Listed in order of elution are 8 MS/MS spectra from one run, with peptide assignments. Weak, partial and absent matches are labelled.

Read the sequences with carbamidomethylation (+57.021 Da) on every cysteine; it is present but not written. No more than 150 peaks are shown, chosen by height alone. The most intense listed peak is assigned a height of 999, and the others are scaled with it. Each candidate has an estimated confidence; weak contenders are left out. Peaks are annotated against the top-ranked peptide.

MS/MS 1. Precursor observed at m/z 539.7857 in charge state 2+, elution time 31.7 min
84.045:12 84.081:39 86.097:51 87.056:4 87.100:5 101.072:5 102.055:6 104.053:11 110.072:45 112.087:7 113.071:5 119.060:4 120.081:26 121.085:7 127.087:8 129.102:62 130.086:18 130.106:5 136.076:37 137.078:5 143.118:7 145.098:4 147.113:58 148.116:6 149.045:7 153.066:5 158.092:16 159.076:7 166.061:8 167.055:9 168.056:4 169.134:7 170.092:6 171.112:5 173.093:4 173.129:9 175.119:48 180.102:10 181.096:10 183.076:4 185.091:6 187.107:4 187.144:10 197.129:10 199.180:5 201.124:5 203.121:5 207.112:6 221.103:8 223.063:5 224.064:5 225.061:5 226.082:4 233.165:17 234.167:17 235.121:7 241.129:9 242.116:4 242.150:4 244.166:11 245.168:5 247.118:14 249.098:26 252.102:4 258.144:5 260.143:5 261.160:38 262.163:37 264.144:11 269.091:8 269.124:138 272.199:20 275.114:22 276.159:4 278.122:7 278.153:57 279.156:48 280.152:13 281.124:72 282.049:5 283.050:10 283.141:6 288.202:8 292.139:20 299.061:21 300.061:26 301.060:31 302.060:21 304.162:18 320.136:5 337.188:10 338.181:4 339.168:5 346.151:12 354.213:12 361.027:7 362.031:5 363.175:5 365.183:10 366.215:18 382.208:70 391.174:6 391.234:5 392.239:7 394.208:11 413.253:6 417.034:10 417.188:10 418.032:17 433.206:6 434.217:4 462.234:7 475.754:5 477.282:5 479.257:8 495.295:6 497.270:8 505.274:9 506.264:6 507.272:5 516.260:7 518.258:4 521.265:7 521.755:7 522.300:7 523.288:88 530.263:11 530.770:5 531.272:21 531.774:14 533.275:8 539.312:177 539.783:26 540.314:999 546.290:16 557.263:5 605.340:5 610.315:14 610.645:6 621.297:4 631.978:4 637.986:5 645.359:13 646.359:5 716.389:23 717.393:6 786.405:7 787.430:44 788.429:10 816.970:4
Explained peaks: no ion series assigned
Best match: no confident match

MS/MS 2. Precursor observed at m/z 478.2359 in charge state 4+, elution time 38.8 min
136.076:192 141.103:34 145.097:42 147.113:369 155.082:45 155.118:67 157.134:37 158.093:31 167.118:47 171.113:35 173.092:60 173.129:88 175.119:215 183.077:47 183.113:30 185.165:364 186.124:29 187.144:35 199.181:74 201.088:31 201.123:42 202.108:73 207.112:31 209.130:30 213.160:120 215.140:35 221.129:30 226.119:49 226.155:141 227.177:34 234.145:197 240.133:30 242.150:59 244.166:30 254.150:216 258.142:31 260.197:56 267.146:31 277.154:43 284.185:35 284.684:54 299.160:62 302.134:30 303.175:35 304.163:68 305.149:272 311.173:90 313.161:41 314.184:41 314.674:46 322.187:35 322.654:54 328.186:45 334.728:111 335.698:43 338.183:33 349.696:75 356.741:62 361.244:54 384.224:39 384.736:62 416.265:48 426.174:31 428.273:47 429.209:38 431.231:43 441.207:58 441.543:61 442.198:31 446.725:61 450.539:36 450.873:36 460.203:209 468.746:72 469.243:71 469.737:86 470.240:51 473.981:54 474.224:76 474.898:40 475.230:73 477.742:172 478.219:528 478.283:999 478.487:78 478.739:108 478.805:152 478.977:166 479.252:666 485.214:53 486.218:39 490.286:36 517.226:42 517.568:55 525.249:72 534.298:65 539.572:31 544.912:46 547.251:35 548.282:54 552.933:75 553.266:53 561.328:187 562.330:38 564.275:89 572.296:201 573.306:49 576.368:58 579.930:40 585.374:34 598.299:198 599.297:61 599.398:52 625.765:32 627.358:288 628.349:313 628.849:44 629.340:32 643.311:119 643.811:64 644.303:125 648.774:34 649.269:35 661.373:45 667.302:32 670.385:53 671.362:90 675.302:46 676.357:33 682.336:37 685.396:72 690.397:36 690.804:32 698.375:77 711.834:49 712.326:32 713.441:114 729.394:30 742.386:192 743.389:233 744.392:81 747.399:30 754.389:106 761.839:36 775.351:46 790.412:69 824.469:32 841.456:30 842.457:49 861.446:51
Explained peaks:
  147.113 y1
  260.197 y2
  361.244 y3
  490.286 y4
  561.328 y5
  698.375 y6
  349.696 y6++
  861.446 y7
  431.231 y7++
  564.275 y9++
  643.311 y11++
  429.209 y11+++
  711.834 y12++
  474.898 y12+++
  552.933 y14+++
  254.150 b2
  313.161 b5++
  682.336 b6
  525.249 b9++
  675.302 b11++
  450.539 b11+++
  474.224 b12+++
  775.351 b13++
  517.226 b13+++
  226.155 a2
  473.981 prec-NH3++++
  302.134 AET internal
  136.076 imm. Y
  450.873 b11+++ isotope
  553.266 y14+++ isotope
  562.330 y5 isotope
  643.811 y11++ isotope
Best match: [+26.0157]-LNFSHGTHEYHAETIK (0.80); none of these (0.20)

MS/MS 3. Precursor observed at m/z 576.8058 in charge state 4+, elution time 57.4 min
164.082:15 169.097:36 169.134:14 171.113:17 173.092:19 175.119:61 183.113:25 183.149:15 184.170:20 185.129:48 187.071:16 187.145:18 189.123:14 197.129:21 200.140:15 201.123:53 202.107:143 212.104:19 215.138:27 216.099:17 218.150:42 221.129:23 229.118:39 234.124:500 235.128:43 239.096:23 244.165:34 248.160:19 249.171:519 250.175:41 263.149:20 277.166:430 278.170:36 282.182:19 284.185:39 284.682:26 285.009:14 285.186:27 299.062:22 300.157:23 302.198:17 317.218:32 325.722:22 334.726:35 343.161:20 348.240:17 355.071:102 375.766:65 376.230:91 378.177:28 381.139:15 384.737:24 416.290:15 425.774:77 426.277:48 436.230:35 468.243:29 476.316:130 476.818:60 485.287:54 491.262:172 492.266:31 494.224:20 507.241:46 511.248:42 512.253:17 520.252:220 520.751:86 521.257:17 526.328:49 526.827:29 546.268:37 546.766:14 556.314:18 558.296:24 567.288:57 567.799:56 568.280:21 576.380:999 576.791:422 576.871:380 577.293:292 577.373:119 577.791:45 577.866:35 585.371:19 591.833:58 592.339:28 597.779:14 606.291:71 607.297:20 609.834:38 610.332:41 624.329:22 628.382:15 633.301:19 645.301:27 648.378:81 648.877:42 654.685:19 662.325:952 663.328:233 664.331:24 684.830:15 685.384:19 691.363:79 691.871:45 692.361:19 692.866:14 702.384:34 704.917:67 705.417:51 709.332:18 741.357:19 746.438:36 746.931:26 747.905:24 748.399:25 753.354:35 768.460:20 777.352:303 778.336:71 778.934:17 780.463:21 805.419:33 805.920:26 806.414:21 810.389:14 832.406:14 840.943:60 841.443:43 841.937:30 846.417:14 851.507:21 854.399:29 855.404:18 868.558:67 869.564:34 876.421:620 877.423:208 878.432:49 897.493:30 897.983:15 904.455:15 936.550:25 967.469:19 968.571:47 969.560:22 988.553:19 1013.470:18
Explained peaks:
  218.150 y2
  317.218 y3
  416.290 y4
  780.463 y7
  851.507 y8
  609.834 y11++
  691.363 y12++
  747.905 y13++
  805.419 y14++
  840.943 y15++
  654.685 y18+++
  491.262 y18++++
  229.118 b2
  343.161 b3
  511.248 b5
  624.329 b6
  810.389 b8
  200.140 y2-H2O
  494.224 b5-NH3
  201.123 a2
  512.253 b5 isotope
  610.332 y11++ isotope
  691.871 y12++ isotope
  805.920 y14++ isotope
  841.443 y15++ isotope
  841.937 y15++ 2nd isotope
Best match: IDNPAIADIYTEHAHQVVVAK (0.90)

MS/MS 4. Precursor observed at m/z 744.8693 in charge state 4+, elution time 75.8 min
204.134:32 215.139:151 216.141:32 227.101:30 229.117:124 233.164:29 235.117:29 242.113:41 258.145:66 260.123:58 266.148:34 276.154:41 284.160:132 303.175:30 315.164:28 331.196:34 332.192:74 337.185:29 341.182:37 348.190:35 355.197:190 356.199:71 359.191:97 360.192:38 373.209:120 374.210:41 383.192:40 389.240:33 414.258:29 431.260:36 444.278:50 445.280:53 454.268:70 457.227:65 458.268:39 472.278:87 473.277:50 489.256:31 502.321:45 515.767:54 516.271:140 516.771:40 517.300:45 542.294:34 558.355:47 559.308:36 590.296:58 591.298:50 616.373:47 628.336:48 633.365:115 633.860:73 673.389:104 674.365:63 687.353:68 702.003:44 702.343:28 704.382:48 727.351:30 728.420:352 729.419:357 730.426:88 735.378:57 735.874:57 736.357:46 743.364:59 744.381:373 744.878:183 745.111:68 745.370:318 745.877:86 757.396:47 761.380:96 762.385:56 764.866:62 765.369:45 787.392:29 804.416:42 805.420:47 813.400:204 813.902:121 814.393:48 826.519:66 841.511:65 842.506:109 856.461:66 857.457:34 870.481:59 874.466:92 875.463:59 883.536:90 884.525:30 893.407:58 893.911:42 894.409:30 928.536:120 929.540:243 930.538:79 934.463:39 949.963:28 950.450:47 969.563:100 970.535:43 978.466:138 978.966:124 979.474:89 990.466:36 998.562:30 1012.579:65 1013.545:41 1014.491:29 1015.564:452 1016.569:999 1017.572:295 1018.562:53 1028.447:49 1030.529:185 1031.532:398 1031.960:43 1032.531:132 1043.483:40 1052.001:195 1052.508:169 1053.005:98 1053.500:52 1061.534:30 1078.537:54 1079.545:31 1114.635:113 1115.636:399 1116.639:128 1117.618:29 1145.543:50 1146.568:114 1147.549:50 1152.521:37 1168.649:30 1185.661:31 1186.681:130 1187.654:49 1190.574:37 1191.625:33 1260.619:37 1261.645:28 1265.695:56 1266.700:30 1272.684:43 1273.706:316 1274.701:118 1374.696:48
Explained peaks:
  204.134 y2
  332.192 y3
  445.280 y4
  558.355 y5
  673.389 y6
  458.268 y8++
  1260.619 y11
  764.866 y13++
  813.400 y14++
  893.407 y15++
  949.963 y16++
  978.466 y17++
  1052.001 y18++
  702.343 y24++++
  431.260 b3
  761.380 b6
  874.466 b7
  1078.537 b9
  1191.625 b10
  1152.521 b19++
  315.164 y3-NH3
  1013.545 y9-NH3
  687.353 y12-H2O++
  1043.483 y18-NH3++
  542.294 b4-NH3
  856.461 b7-H2O
  1061.534 b9-NH3
  762.385 b6 isotope
  765.369 y13++ isotope
  813.902 y14++ isotope
  875.463 b7 isotope
  893.911 y15++ isotope
  894.409 y15++ 2nd isotope
  978.966 y17++ isotope
  979.474 y17++ 2nd isotope
  1052.508 y18++ isotope
  1053.005 y18++ 2nd isotope
  1053.500 y18++ 3rd isotope
  1079.545 b9 isotope
Best match: K[+42.0106]FIQDSIFGLCPHMTEDNKDLIQGK (0.40); [+42.0106]-KFIQDSIFGLCPHMTEDNKDLIQGK (0.30); none of these (0.30)
These differ only in where the modification sits.

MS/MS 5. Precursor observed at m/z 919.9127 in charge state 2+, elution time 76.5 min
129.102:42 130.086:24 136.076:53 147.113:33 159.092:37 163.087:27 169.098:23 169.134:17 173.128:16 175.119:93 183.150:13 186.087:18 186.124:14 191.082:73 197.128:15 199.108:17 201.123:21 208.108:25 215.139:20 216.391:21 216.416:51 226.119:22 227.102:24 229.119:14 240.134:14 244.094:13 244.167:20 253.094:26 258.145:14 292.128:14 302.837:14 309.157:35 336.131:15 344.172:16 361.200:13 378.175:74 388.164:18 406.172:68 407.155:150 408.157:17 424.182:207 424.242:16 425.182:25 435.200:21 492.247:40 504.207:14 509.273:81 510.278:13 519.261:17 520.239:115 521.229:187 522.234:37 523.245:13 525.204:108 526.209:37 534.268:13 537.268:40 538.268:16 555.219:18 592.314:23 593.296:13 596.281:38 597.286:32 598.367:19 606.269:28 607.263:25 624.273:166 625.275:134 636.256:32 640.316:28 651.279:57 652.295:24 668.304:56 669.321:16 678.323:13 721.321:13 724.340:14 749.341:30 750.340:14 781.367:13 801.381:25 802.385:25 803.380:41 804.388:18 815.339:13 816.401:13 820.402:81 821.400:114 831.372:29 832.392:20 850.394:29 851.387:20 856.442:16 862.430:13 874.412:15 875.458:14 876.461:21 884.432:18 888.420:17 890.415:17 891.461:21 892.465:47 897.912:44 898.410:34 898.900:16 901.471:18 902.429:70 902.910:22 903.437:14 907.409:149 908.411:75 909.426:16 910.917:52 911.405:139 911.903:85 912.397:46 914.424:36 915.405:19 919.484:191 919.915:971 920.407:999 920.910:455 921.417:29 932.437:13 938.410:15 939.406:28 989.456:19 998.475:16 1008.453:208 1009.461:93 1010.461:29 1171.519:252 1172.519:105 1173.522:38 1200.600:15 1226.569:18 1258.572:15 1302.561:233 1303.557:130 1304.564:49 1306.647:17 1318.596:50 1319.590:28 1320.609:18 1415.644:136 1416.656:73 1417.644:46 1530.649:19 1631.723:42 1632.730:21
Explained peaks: no ion series assigned
Best match: no peptide assigned

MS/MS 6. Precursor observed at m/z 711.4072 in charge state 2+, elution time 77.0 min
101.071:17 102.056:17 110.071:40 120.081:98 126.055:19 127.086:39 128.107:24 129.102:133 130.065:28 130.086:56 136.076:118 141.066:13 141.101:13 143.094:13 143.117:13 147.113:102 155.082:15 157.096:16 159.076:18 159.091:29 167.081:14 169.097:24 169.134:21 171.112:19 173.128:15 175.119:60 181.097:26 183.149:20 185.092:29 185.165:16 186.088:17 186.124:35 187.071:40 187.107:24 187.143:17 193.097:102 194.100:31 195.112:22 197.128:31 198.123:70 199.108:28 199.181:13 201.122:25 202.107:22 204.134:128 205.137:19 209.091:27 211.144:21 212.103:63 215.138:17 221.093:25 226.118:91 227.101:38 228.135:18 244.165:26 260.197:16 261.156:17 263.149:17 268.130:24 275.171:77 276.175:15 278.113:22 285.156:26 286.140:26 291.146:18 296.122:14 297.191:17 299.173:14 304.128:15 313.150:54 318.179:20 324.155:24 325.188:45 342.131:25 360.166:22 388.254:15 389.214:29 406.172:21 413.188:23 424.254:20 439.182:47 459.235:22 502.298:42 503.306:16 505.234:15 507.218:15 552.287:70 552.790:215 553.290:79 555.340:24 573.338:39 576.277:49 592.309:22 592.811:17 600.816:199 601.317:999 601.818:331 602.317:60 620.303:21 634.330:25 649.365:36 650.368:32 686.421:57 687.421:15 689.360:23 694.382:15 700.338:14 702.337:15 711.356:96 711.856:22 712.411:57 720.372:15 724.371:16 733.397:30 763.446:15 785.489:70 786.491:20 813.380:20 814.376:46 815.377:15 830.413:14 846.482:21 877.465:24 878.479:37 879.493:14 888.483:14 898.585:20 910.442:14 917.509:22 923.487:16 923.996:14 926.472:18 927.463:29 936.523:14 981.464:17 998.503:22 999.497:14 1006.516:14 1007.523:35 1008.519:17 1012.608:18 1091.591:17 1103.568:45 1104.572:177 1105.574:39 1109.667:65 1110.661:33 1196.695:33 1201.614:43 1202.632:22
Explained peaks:
  147.113 y1
  261.156 y2
  318.179 y3
  389.214 y4
  502.298 y5
  573.338 y6
  686.421 y7
  785.489 y8
  898.585 y9
  1012.608 y10
  1109.667 y11
  555.340 y11++
  1196.695 y12
  155.082 b1
  226.118 b2
  313.150 b3
  129.102 y1-H2O
  130.086 y1-NH3
  209.091 b2-NH3
  296.122 b3-NH3
  507.218 b5-NH3
  620.303 b6-NH3
  127.086 a1
  198.123 a2
  285.156 a3
  101.071 imm. Q
  503.306 y5 isotope
  687.421 y7 isotope
  786.491 y8 isotope
  1110.661 y11 isotope
Best match: [+26.0157]-QASPNIVIALAGNK (0.90)

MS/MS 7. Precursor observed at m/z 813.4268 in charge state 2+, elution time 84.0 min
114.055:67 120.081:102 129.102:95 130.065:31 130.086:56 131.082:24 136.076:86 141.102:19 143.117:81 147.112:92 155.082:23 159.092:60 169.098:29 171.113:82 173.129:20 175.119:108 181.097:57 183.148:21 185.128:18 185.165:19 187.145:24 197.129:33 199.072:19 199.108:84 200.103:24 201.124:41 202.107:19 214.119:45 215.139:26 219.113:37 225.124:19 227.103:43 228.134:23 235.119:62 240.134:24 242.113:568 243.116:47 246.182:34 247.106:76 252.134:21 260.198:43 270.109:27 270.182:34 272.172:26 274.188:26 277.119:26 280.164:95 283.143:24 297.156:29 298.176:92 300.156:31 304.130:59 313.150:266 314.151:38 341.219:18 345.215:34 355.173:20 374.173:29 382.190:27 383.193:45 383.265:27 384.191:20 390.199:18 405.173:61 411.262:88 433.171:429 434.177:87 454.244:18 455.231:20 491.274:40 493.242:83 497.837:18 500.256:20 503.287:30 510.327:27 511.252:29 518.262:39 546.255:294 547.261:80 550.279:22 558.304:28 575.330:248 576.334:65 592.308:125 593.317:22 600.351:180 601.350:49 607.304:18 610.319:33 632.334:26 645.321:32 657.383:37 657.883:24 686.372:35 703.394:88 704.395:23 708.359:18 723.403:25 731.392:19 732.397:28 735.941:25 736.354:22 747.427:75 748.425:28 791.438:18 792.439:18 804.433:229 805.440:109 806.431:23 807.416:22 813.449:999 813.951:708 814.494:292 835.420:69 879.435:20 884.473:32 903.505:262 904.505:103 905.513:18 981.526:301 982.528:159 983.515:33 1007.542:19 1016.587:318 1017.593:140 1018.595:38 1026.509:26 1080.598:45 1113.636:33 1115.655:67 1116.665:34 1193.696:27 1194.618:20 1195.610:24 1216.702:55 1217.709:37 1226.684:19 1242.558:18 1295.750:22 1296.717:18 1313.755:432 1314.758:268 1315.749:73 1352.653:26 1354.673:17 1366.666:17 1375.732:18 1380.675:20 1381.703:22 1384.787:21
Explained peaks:
  147.112 y1
  246.182 y2
  600.351 y5
  747.427 y6
  884.473 y7
  981.526 y8
  491.274 y8++
  1080.598 y9
  1193.696 y10
  247.106 b2
  304.130 b3
  433.171 b4
  546.255 b5
  645.321 b6
  879.435 b8
  1026.509 b9
  1194.618 b11
  1380.675 b12
  129.102 y1-H2O
  130.086 y1-NH3
  219.113 a2
  405.173 a4
  518.262 a5
  804.433 prec-H2O++
  300.156 GEL internal
  355.173 PAW internal
  382.190 PHF internal
  454.244 PAWV internal
  550.279 PHFPA internal
  736.354 PHFPAW internal
  120.081 imm. F
  136.076 imm. Y
  159.092 imm. W
  434.177 b4 isotope
  547.261 b5 isotope
  601.350 y5 isotope
  748.425 y6 isotope
  982.528 y8 isotope
Best match: [+26.0157]-YGGELVPHFPAWVK (0.85); none of these (0.15)

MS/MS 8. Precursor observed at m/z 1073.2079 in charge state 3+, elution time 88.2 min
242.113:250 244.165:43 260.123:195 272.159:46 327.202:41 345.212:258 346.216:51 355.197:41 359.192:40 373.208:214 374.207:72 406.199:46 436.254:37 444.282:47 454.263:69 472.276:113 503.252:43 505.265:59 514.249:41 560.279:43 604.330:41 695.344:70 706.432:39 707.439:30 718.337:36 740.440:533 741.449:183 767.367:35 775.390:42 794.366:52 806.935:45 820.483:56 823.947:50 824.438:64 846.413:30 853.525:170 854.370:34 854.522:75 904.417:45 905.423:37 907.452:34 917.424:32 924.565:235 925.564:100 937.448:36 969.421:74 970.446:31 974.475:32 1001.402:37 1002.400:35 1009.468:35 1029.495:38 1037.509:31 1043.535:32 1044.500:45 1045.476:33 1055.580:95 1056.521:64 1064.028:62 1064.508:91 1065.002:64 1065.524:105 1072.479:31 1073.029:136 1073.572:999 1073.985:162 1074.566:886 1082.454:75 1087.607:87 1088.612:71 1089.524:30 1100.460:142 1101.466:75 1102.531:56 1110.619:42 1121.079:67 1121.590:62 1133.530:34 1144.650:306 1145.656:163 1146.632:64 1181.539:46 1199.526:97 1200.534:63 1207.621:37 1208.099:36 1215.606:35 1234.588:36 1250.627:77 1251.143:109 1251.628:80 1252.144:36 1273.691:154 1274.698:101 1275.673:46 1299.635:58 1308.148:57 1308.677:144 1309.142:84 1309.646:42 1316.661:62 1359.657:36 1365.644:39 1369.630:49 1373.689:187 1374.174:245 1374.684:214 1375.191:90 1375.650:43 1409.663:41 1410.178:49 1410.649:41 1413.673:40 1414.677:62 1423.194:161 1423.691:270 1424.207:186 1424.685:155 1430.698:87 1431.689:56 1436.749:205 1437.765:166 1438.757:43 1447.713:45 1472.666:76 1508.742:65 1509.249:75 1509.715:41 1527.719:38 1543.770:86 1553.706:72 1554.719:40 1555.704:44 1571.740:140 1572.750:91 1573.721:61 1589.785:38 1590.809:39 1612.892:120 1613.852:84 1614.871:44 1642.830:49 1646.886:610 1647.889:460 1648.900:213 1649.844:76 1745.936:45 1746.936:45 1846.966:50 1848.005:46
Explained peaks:
  706.432 y6
  1087.607 y9
  1273.691 y11
  1436.749 y12
  1646.886 y14
  823.947 y14++
  1745.936 y15
  1846.966 y16
  1121.079 y20++
  1250.627 y23++
  1308.148 y24++
  1373.689 y25++
  1423.194 y26++
  260.123 b3
  373.208 b4
  472.276 b5
  718.337 b7
  1133.530 b12
  1472.666 b15
  1571.740 b16
  1037.509 b20++
  345.212 y6-NH3++
  1299.635 y24-NH3++
  1414.677 y26-NH3++
  242.113 b3-H2O
  355.197 b4-H2O
  454.263 b5-H2O
  1553.706 b16-H2O
  444.282 a5
  272.159 TGI internal
  374.207 PIY internal
  406.199 IYE internal
  503.252 PIYE internal
  707.439 y6 isotope
  1088.612 y9 isotope
  1121.590 y20++ isotope
  1274.698 y11 isotope
  1423.691 y26++ isotope
  1554.719 b16-H2O isotope
  1572.750 b16 isotope
  1647.889 y14 isotope
  1648.900 y14 2nd isotope
  1746.936 y15 isotope
Best match: TTGIVMDSGDGVTHTVPIYEGYAFPHAILR (0.40); none of these (0.60)

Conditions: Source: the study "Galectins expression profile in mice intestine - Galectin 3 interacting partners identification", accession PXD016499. The sample was obtained from Mus musculus. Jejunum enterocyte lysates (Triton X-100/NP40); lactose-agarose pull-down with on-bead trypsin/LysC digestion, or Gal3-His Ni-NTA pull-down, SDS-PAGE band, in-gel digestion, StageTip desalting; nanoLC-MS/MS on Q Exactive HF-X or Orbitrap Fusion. Conditions of this sample: strain: C57BL/6; material: jejunum enterocytes. The digestion used trypsin. Fragmented using HCD.